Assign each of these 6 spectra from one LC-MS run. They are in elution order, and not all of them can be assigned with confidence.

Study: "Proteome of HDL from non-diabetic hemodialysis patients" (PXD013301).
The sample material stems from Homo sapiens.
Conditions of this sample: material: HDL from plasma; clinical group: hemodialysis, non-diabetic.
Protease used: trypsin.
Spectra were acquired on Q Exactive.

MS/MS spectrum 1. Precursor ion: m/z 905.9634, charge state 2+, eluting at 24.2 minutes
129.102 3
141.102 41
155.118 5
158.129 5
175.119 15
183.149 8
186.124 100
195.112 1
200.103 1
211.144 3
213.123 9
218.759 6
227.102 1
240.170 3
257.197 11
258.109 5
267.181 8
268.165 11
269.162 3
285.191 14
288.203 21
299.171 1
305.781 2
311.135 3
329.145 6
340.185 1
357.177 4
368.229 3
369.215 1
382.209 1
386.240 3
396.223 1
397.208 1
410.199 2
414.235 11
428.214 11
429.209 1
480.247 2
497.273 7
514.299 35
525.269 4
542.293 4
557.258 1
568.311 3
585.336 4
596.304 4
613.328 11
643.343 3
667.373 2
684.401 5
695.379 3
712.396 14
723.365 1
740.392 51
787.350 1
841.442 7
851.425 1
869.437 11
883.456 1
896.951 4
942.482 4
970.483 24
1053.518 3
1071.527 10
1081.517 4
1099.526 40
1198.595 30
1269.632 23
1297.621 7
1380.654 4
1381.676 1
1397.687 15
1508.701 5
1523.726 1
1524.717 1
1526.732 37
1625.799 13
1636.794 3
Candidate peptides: no peptide assigned
Observed mass: 1809.912 Da

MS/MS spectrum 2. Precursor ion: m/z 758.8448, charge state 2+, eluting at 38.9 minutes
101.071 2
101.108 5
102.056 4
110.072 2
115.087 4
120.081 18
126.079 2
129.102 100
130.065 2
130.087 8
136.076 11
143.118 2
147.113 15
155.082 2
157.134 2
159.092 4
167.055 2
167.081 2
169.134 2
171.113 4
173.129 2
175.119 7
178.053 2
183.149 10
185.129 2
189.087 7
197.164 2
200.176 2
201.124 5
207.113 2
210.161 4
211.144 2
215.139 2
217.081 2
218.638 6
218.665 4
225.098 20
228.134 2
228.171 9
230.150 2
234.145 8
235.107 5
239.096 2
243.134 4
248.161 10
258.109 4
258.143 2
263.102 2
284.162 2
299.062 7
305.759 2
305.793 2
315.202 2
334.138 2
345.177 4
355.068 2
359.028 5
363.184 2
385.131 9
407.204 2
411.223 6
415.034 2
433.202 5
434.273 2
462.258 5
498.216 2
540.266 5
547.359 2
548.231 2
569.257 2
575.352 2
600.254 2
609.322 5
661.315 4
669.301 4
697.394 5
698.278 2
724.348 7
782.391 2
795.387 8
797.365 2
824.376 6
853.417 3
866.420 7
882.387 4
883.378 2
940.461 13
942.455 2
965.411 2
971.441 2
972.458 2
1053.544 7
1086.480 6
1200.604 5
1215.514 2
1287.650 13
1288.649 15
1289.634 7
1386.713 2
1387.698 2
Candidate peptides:
* TSLEDFYLDEER: probable, 90%
Molecular formula: C66H97N15O26 | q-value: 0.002 | Observed mass: 1515.675 Da
Fragment ions:
- 175.119: y1
- 433.202: y3
- 548.231: y4
- 661.315: y5
- 824.376: y6
- 971.441: y7
- 1086.480: y8
- 1215.514: y9
- 189.087: b2
- 284.162: b3-H2O
- 102.056: immonium E
- 120.081: immonium F
- 136.076: immonium Y

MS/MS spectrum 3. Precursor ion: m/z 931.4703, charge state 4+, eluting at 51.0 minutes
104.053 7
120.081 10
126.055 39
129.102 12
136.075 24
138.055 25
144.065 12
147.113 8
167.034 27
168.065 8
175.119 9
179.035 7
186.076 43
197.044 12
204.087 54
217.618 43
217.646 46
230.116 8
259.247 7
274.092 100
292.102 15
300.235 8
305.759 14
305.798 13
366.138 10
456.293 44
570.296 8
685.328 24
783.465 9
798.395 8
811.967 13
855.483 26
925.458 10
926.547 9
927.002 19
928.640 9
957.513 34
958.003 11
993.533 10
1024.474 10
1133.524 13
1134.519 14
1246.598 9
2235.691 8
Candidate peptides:
* GRDGAIDLGYDLLM(+15.99)TMAGM(+15.99)SGGPMGLAISAALKPALR: possible, 55%
* GRDGAIDLGYDLLMTM(+15.99)AGM(+15.99)SGGPMGLAISAALKPALR: unlikely, 30%
* GRDGAIDLGYDLLM(+15.99)TM(+15.99)AGMSGGPMGLAISAALKPALR: unlikely, 5%
Observed mass: 3721.852 Da
Fragment ions for the leading candidate:
- 175.119: y1
- 456.293: y4
- 783.465: y16 2+
- 811.967: y17 2+
- 855.483: y18 2+
- 957.513: y20 2+
- 570.296: b6
- 685.328: b7
- 798.395: b8
- 1133.524: b11
- 1246.598: b12
- 104.053: immonium M
- 136.075: immonium Y
- 1134.519: b11 M+1

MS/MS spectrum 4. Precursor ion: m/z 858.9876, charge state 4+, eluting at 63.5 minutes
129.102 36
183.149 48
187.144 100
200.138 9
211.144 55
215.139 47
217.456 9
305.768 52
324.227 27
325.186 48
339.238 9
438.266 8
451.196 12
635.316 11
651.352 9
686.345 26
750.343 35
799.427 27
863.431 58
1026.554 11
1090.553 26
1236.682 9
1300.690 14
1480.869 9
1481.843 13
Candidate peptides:
* TLADLTLLDSPIKVPLLLSEPINIIDALEM(+15.99)R: probable, 90%
Molecular formula: C155H266N36O48S | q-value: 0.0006 | Observed mass: 3431.921 Da
Fragment ions:
- 451.196: y3
- 635.316: y5
- 750.343: y6
- 863.431: y7
- 1090.553: y9
- 1300.690: y11
- 215.139: b2
- 1480.869: b14
- 686.345: y6-CH4SO
- 799.427: y7-CH4SO
- 1026.554: y9-CH4SO
- 187.144: a2
- 183.149: internal PI-CO
- 211.144: internal PI
- 324.227: internal PLL
- 325.186: internal PIN
- 339.238: internal PIK

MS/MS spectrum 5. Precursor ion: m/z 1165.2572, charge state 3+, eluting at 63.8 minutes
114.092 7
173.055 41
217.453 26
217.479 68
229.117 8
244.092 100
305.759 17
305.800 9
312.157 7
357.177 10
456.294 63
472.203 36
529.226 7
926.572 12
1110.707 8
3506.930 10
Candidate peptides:
* DGAIDLGYDLLM(+15.99)TMAGMSGGPMGLAISAALKPALR: unlikely, 15%
* DGAIDLGYDLLMTM(+15.99)AGMSGGPMGLAISAALKPALR: unlikely, 15%
* DGAIDLGYDLLMTMAGM(+15.99)SGGPMGLAISAALKPALR: unlikely, 15%
* DGAIDLGYDLLMTMAGMSGGPM(+15.99)GLAISAALKPALR: unlikely, 15%
Observed mass: 3492.750 Da
Fragment ions for the leading candidate:
- 456.294: y4
- 926.572: y9
- 1110.707: y11
- 173.055: b2
- 244.092: b3
- 357.177: b4
- 472.203: b5
- 229.117: internal ID

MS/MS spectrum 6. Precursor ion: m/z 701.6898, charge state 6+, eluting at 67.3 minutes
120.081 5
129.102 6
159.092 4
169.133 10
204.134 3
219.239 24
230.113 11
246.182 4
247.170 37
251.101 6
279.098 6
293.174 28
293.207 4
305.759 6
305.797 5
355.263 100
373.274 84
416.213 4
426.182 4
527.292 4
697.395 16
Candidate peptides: no confident match
Observed mass: 4204.095 Da